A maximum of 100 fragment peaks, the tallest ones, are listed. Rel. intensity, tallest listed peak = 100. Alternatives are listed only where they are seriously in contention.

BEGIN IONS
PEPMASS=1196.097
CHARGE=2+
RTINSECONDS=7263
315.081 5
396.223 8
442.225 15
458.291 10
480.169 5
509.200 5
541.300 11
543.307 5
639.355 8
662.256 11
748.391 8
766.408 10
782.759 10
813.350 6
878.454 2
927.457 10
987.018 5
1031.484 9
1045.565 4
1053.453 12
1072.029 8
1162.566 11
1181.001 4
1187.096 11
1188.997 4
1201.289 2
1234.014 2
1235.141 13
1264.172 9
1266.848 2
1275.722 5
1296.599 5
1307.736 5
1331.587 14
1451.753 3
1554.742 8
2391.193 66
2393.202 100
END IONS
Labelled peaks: 1554.74 [y13], 442.23 [b4], 541.30 [b5], 766.41 [b7], 748.39 [b7-H2O], 1451.75 [b13-H2O], 1187.10 [precursor-H2O^2], 2391.19 [precursor]
Match: VQDVVPQALLDQYLSM[Oxidation]TDPSR
Confidence: 60%
Not ruled out: none found
Precursor neutral mass: 2390.179 Da

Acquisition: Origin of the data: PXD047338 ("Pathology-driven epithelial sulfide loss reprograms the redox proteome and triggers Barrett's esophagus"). Sample source (organism): Homo sapiens. Sample conditions: material: esophageal biopsy. Digestion protease: trypsin. Data acquired on timsTOF Pro 2.